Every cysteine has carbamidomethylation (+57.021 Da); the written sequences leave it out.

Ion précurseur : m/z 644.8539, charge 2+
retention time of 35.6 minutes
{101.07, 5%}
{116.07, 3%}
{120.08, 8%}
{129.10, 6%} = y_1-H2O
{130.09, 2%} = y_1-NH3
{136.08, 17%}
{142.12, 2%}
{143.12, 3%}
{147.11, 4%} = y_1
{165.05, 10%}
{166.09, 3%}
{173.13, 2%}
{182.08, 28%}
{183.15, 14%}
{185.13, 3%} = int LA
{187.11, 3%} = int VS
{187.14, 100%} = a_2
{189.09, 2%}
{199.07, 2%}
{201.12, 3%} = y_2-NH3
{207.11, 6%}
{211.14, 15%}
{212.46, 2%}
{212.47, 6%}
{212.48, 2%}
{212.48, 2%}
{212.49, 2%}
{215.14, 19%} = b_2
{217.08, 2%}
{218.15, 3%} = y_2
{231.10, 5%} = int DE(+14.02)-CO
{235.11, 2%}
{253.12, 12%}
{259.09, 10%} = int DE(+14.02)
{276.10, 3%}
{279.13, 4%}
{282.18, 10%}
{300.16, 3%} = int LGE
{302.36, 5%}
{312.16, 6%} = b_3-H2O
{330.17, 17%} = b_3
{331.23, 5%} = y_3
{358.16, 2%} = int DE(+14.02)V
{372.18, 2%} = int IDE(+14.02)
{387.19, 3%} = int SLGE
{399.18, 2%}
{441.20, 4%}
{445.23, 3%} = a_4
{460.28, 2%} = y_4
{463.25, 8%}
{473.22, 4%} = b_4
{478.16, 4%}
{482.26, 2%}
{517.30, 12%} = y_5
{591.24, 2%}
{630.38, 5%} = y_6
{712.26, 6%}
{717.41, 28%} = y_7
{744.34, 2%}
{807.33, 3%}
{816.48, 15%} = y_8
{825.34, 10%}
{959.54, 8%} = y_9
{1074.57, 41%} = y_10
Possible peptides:
#1 TIDE(+14.02)VSLGELAK, 90%
Elemental formula: C56H97N13O21 | Calculated monoisotopic mass: 1287.6922 Da | Precursor error: +0.8 ppm | Backbone bonds with an ion: 10 of 11 | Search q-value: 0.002 | Protein match: Large ribosomal subunit protein uL15 (rplO, Q5ZYM4) | Protein positions: 73-84 | Taxon: Legionella pneumophila | Observed mass: 1287.693 Da | Order not shown by the fragments: T1-I2

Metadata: Sample: Legionella pneumophila. Enzyme used for proteolysis: trypsin. The mass spectrometer used was Q Exactive, with HCD as the fragmentation method.